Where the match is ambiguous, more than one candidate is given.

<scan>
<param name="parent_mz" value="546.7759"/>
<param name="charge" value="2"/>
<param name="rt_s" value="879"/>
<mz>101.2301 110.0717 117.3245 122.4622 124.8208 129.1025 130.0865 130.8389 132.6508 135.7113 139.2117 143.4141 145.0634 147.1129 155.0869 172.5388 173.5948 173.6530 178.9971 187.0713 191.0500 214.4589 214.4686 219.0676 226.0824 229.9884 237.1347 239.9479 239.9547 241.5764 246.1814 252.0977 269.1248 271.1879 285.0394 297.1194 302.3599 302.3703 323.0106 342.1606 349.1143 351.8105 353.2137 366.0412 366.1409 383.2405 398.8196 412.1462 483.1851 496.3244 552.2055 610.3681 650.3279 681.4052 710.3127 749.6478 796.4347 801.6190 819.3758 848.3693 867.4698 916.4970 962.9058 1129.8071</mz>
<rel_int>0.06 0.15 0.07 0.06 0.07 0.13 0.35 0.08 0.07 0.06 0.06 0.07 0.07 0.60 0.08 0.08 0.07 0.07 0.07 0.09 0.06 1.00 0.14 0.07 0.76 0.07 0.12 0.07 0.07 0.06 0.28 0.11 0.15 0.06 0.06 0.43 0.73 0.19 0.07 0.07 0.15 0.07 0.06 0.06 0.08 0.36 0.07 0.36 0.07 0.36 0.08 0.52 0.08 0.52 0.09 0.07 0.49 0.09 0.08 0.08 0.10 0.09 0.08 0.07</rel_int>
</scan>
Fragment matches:
y1+ +K 147.1129
y2+ +V 246.1814
y3+ +H 383.2405
y4+ +L 496.3244
y5+ +N 610.3681
y6+ +A 681.4052
y7+ +D 796.4347
y8+ +A 867.4698
b2+ +[-17.0265]-QN 226.0824
b3+ +A 297.1194
b4+ +D 412.1462
b5+ +A 483.1851
b7+ +NL 710.3127
y1-H2O+ 129.1025
y1-NH3+ 130.0865
a3+ 269.1248
int(AD) 187.0713
int(HV) 237.1347
immonium H 110.0717
Proposed sequence: [-17.0265]-QNADANLHVK [secure, 99%]
PTMs: cyclisation to pyroglutamate on the N-terminus | Chemical formula: C46H73N15O16 | Monoisotopic mass: 1091.5360 Da | Precursor mass error: +1.2 ppm | Intensity explained: 54% | Bond coverage: 8 of 9 | Source protein: Uncharacterized protein (C3928_07205, A0A0C9MJM3) | Residues: 58-67 | Order not fixed by the main ion series: Q1-N2

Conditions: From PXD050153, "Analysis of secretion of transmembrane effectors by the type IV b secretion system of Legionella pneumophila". Sample source (organism): Legionella pneumophila. Proteins were proteolysed with trypsin. Which instrument and fragmentation? Q Exactive and HCD.